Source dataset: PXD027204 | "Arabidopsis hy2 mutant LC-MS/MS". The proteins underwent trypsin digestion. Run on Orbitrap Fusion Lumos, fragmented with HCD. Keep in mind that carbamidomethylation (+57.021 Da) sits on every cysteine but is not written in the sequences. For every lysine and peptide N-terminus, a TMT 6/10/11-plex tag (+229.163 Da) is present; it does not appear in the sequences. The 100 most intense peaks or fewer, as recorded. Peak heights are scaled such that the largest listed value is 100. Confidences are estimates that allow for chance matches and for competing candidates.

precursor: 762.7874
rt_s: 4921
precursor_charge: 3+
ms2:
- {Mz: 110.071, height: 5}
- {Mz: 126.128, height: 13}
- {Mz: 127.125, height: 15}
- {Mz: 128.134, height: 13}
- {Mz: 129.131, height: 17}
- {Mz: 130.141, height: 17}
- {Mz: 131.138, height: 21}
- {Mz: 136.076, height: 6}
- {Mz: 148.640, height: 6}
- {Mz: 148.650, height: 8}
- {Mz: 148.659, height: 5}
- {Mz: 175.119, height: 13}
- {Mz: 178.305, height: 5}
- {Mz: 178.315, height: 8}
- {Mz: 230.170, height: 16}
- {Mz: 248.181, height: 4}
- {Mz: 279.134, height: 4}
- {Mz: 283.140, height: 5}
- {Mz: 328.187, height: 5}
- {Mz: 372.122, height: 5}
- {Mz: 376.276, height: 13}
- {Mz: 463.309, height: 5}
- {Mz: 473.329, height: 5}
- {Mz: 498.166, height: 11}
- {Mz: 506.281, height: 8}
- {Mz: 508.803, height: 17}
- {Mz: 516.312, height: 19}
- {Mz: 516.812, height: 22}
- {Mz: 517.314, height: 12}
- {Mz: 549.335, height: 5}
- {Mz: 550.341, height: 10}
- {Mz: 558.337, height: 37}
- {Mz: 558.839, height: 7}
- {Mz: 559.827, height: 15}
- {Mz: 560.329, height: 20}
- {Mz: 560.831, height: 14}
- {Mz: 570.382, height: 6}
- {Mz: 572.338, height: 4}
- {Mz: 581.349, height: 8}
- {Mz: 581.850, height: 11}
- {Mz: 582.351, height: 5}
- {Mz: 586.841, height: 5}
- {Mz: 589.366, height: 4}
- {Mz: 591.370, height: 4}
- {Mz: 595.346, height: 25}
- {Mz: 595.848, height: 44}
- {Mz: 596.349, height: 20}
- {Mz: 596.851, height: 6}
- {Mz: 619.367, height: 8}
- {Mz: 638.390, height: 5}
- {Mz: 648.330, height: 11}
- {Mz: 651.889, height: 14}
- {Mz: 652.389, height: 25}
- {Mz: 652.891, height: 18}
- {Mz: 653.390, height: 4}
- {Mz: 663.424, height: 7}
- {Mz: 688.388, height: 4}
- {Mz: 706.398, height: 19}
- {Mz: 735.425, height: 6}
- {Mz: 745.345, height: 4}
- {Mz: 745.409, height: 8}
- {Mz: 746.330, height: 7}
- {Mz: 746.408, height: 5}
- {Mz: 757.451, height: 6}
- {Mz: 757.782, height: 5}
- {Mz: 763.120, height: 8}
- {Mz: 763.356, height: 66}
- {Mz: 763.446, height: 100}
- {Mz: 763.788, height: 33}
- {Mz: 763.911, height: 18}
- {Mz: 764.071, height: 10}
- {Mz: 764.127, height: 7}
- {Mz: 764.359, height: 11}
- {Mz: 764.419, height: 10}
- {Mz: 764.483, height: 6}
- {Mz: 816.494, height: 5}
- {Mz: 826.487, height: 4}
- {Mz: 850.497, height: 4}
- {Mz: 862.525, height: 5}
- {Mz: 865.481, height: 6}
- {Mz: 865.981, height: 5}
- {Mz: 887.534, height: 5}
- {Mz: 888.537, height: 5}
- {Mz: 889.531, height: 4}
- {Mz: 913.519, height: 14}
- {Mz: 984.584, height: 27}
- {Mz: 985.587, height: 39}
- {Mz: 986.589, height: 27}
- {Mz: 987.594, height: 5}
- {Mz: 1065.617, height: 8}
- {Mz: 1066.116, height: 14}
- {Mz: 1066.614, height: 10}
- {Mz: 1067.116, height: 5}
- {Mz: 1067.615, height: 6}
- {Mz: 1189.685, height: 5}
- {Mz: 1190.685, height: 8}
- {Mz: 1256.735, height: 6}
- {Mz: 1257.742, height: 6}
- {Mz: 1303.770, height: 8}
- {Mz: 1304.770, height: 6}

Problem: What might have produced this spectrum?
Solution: KVTEDSALPANLLTTVR, 0.99

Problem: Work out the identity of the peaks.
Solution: 126.128 = tag reporter, 127.125 = tag reporter, 128.134 = tag reporter, 129.131 = tag reporter, 130.141 = tag reporter, 131.138 = tag reporter, 175.119 = y_1, 230.170 = intact tag, 283.140 = int PAN, 516.312 = b_5²⁺, 516.812 = b_5²⁺ M+1, 517.314 = b_5²⁺ M+2, 549.335 = y_10²⁺, 559.827 = b_6²⁺, 560.329 = b_6²⁺ M+1, 560.831 = b_6²⁺ M+2, 572.338 = y_5-NH3, 589.366 = y_5, 595.346 = b_7²⁺, 619.367 = y_12-H2O²⁺, 651.889 = b_8²⁺, 816.494 = y_7, 887.534 = y_8, 984.584 = y_9, 1189.685 = b_7, 1190.685 = b_7 M+1

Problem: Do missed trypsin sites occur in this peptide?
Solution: Number missed: 1, directly after K1.